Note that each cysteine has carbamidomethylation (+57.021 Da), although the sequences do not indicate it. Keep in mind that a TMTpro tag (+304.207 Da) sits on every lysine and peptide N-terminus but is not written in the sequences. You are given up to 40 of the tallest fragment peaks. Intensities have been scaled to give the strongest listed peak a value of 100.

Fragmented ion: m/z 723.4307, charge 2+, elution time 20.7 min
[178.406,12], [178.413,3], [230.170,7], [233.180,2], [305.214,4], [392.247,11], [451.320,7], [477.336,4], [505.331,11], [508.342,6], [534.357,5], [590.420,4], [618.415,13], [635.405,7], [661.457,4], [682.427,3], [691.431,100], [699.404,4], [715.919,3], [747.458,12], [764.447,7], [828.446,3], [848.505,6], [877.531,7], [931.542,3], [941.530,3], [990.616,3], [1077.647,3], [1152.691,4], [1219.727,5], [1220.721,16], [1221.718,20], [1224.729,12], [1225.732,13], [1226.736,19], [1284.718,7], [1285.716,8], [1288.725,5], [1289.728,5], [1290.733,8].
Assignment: SIIETM(ox)K
Reliability: high
Alternative assignments: n/a
Mods: oxidation on M6 | Formula: C51[13C]14H114N10[15N]4O19S | Mass error: +0.8 ppm | Cleavages seen: 6 of 6 | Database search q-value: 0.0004 | Protein: SH3 domain-containing kinase-binding protein 1 (SH3KBP1, Q96B97) | Observed mass: 1444.847 Da
Fragment matches: prec-CH4SO²⁺ (691.431) | b3 (618.415) | b4 (747.458) | b1 (392.247) | b2 (505.331) | y3-CH4SO (635.405) | y5-CH4SO (877.531) | y1 (451.320) | y4-CH4SO (764.447) | b5 (848.505) | y2-CH4SO (534.357) | a3 (590.420) | whole tag (305.214) | y3 (699.404) | a2 (477.336) | y4 (828.446) | b6-CH4SO (931.542) | y6-CH4SO (990.616) | y5 (941.530)

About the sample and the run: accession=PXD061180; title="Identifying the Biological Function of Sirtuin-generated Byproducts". In terms of species, the sample is from Homo sapiens. The proteins underwent trypsin digestion. Precursors were fragmented using HCD; instrument: Orbitrap Fusion Lumos.